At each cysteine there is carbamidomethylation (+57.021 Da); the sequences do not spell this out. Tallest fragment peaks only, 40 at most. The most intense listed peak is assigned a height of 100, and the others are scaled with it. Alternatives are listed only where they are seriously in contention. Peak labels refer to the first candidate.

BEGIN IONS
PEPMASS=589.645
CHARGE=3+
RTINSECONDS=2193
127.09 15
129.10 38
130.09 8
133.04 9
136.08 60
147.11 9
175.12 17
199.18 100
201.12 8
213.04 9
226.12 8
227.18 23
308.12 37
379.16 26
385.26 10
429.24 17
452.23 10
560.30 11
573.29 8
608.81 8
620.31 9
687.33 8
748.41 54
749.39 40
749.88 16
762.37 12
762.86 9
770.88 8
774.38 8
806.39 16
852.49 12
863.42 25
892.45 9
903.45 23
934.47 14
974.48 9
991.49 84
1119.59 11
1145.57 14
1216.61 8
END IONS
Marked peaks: -
Possible sequences: no confident match
Measured neutral mass: 1765.913 Da

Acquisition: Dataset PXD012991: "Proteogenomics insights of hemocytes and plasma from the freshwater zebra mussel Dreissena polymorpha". Sample organism: Dreissena polymorpha. Protein cleavage by trypsin. Instrument | Q Exactive.